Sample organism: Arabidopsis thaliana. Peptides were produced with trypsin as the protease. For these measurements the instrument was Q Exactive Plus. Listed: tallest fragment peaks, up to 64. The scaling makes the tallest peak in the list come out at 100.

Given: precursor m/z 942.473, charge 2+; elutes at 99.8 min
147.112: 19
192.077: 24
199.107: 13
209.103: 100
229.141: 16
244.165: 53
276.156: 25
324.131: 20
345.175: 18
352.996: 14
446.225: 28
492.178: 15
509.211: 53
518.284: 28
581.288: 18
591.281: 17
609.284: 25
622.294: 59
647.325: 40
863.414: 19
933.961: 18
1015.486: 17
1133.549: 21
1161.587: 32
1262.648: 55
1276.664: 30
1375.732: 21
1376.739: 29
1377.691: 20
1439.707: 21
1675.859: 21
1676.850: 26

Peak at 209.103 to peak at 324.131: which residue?
Taking the difference yields 115.028, in agreement with aspartate (D), residue mass 115.027.

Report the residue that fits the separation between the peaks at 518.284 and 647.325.
The observed gap, 129.041, agrees with the residue mass of glutamate (E), 129.043.

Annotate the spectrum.
147.11: y1 +K, 276.16: y2 +E, 518.28: y4 +EI, 647.33: y5 +E, 1262.65: y11, 1375.73: y12 +I, 209.10: b2 +AH, 324.13: b3 +D, 509.21: b5 +NA, 622.29: b6 +I, 933.96: parent-NH3^2, 1376.74: y12+i

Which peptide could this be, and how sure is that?
AHDNAITSSQLVEEIEK (confidence 0.99)

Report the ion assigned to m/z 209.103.
Identity of m/z 209.103: b2 - the first 2 residues (AH), charge 1+.

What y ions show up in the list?
y1, y2, y4, y5, y11 and y12.